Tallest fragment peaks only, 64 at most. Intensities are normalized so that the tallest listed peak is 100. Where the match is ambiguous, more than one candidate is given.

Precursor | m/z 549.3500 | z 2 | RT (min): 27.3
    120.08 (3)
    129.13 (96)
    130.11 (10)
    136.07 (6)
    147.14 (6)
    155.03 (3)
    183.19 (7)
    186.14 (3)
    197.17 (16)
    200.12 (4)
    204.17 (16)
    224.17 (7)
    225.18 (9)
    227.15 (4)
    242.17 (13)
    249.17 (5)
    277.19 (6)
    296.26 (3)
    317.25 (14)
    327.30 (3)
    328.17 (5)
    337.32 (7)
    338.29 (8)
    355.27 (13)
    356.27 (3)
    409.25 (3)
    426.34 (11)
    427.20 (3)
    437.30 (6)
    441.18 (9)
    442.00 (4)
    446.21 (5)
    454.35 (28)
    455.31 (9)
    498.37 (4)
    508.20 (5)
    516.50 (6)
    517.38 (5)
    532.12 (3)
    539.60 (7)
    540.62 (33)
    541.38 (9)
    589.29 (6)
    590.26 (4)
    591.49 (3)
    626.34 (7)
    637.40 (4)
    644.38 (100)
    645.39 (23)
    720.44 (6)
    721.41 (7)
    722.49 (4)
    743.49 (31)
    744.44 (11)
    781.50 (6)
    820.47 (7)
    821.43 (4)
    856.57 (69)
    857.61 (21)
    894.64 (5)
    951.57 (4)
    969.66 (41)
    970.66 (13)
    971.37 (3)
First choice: KLLVPTELGK
Reliability: high
Mass error: -0.1 ppm | Explained intensity: 77% | Backbone bonds with an ion: 8 of 9 | Taxon: Ruminiclostridium cellulolyticum
Peak labels:
    120.08 (3) "unassigned"
    129.13 (96) "y1-H2O"
    130.11 (10) "unassigned"
    136.07 (6) "unassigned"
    147.14 (6) "y1"
    155.03 (3) "unassigned"
    183.19 (7) "unassigned"
    186.14 (3) "y2-H2O"
    197.17 (16) "unassigned"
    200.12 (4) "unassigned"
    204.17 (16) "y2"
    224.17 (7) "b2-H2O"
    225.18 (9) "b2-NH3"
    227.15 (4) "unassigned"
    242.17 (13) "b2"
    249.17 (5) "unassigned"
    277.19 (6) "unassigned"
    296.26 (3) "unassigned"
    317.25 (14) "y3"
    327.30 (3) "a3"
    328.17 (5) "unassigned"
    337.32 (7) "b3-H2O"
    338.29 (8) "b3-NH3"
    355.27 (13) "b3"
    356.27 (3) "b3 isotope"
    409.25 (3) "unassigned"
    426.34 (11) "a4"
    427.20 (3) "unassigned"
    437.30 (6) "b4-NH3"
    441.18 (9) "unassigned"
    442.00 (4) "unassigned"
    446.21 (5) "y4"
    454.35 (28) "b4"
    455.31 (9) "b4 isotope"
    498.37 (4) "unassigned"
    508.20 (5) "unassigned"
    516.50 (6) "unassigned"
    517.38 (5) "unassigned"
    532.12 (3) "unassigned"
    539.60 (7) "unassigned"
    540.62 (33) "p-H2O++"
    541.38 (9) "unassigned"
    589.29 (6) "unassigned"
    590.26 (4) "unassigned"
    591.49 (3) "unassigned"
    626.34 (7) "y6-H2O"
    637.40 (4) "unassigned"
    644.38 (100) "y6"
    645.39 (23) "y6 isotope"
    720.44 (6) "unassigned"
    721.41 (7) "unassigned"
    722.49 (4) "unassigned"
    743.49 (31) "y7"
    744.44 (11) "y7 isotope"
    781.50 (6) "b7"
    820.47 (7) "unassigned"
    821.43 (4) "unassigned"
    856.57 (69) "y8"
    857.61 (21) "y8 isotope"
    894.64 (5) "b8"
    951.57 (4) "unassigned"
    969.66 (41) "y9"
    970.66 (13) "y9 isotope"
    971.37 (3) "unassigned"

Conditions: The proteins underwent trypsin digestion. Mass spectrometer LTQ Orbitrap Elite, fragmentation HCD. Fragment m/z values are accurate only to about 0.5.